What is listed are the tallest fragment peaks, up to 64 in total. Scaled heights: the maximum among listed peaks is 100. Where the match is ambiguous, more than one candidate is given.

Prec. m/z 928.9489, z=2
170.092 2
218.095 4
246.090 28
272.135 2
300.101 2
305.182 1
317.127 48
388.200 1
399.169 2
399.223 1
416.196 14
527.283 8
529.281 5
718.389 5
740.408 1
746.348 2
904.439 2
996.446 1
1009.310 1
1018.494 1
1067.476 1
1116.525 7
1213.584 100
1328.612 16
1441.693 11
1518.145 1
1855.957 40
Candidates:
  NMAVLDPPDADHLYSAK [0.99]
Modifications: none
Theoretical neutral mass: 1855.8774 Da
Mass error: +3.1 ppm
Explained intensity: 79%
Backbone bonds with an ion: 8 of 16
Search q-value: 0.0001
Protein match: Cell division cycle and apoptosis regulator protein 1 (Ccar1, Q8CH18)
Measured neutral mass: 1855.883 Da
Ions assigned:
218.095  a2
246.090  b2
300.101  b3-NH3
305.182  y3
317.127  b3
388.200  a4
399.169  b4-NH3
399.223  internal AVLD
416.196  b4
529.281  b5
718.389  y6
1116.525  y10
1213.584  y11
1328.612  y12
1441.693  y13

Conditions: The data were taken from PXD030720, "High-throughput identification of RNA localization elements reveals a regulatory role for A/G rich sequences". The sample is from Mus musculus. Experimental condition: material: RNA pull-down eluate from differentiated neuronal cell lysate; extract: desthiobiotinylated RNA affinity purification. enzyme=trypsin. The mass spectrometer was Q Exactive HF. The software merged each recognised isotope cluster into one peak at charge 1.